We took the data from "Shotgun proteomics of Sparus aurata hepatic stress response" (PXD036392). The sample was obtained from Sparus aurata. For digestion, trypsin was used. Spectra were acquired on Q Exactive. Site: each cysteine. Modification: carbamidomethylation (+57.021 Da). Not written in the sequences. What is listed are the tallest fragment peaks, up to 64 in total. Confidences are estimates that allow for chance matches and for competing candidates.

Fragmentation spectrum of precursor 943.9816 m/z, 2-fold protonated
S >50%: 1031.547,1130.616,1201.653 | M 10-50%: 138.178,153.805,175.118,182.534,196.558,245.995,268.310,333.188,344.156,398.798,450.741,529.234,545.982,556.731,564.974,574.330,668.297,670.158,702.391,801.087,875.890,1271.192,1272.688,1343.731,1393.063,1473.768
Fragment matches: y1 175.118 | y3 333.188 | y6 574.330 | y7 702.391 | y10 1031.547 | y11 1130.616 | y12 1201.653 | y13 1272.688 | y14 1343.731 | b7-H2O 668.297 | SQQ internal 344.156
Best candidate: ASQQEAAAVSELQGALASR
Posterior probability: 0.99
PTMs: none | Molecular formula: C77H131N25O30 | Calculated mass: 1885.9494 Da | Mass error: -0.4 ppm | Matched intensity: 60% | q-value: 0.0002 | Protein: Ribosome binding protein 1b (LOC115581698, A0A671V3Q8) | Species: Sparus aurata | Precursor neutral mass: 1885.949 Da | Order not shown by the fragments: A1-E5, S10-L12, G14-L16, A17-S18